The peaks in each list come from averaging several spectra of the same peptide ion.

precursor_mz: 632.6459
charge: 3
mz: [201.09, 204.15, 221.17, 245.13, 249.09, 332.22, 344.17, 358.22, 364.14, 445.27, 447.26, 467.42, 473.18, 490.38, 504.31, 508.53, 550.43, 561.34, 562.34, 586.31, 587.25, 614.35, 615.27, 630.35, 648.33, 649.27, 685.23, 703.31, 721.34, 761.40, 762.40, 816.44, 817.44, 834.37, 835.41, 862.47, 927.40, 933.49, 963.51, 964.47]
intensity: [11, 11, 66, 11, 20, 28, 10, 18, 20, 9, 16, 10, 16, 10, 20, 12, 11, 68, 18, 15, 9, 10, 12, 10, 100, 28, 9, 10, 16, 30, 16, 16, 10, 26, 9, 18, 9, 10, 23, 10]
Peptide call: TFDLDELVTTLSGGN[Deamidated]GAGK
Confidence: very strong, 99%
Mods: deamidation on N15; Theoretical neutral mass: 1894.9160 Da; Cleavages seen: 13 of 18; Protein's organism: Escherichia coli; Order taken from the database: T1-F2, L4-E6, G16-A17, G18-K19
Fragment matches:
204.15,y2 +GK
332.22,y4 +GA
447.26,y5 +N[Deamidated]
504.31,y6 +G
561.34,y7 +G
648.33,y8 +S
761.40,y9 +L
862.47,y10 +T
963.51,y11 +T
249.09,b2 +TF
364.14,b3 +D
721.34,b6 +LDE
834.37,b7 +L
933.49,b8 +V
630.35,y8-H2O
703.31,b6-H2O
816.44,b7-H2O
221.17,a2
562.34,y7 isotope
649.27,y8 isotope
762.40,y9 isotope
817.44,b7-H2O isotope
835.41,b7 isotope
964.47,y11 isotope

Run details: organism=Escherichia coli. Frag. method: HCD. Fragments were measured at unit resolution, so match them within 0.5 m/z.